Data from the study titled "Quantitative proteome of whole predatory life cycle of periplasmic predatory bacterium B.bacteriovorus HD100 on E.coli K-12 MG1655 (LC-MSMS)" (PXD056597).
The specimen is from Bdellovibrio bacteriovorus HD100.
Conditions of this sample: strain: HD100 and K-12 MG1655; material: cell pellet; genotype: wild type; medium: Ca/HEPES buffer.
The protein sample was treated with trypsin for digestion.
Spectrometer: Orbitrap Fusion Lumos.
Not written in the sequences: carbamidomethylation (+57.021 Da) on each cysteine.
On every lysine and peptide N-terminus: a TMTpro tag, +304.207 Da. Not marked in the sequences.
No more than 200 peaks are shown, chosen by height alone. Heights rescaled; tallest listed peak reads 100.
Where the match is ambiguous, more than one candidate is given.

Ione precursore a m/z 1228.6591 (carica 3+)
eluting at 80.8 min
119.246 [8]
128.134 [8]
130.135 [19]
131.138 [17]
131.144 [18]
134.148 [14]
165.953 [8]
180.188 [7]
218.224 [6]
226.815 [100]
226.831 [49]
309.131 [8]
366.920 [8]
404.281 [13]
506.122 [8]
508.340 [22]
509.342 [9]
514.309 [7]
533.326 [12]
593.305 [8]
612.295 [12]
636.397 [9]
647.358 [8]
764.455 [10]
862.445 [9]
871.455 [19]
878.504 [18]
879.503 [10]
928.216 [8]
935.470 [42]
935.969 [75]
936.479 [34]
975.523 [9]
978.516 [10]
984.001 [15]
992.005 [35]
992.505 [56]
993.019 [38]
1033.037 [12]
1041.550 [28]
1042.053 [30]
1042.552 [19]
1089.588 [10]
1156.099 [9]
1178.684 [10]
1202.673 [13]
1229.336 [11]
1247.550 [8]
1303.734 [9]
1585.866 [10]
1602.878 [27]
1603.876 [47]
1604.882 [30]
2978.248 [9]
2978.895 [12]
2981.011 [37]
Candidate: VENNTLNLTWNHELVPGGDVSVINQQGK
Estimated probability: 0.99
Modifications: only the fixed ones | Elemental formula: C149[13C]14H261N41[15N]4O51 | Monoisotopic mass: 3682.9564 Da | Error: -0.3 ppm | Explained intensity: 62% | Protein match: Uncharacterized protein (Bd0498, Q6MQH0) | Protein positions: 98-125 | Observed mass: 3682.955 Da | Stretches of unproven order: N4-T5, W10-E13, P16-I23, G27-K28
Fragment matches:
128.134 → reporter ion
130.135 → reporter ion
131.138 → reporter ion
131.144 → reporter ion
134.148 → reporter ion
404.281 → b1
508.340 → y2
509.342 → y2 13C
533.326 → b2
636.397 → y3
647.358 → b3
764.455 → y4
862.445 → b5
878.504 → y5
879.503 → y5 13C
935.470 → b13(2+)
935.969 → b13(2+) 13C
936.479 → b13(2+) 13C2
975.523 → b6
992.005 → b14(2+)
992.505 → b14(2+) 13C
1033.037 → b15-NH3(2+)
1041.550 → b15(2+)
1042.053 → b15(2+) 13C
1042.552 → b15(2+) 13C2
1089.588 → b7
1202.673 → b8
1303.734 → b9
1585.866 → y13-NH3
1602.878 → y13
1603.876 → y13 13C
1604.882 → y13 13C2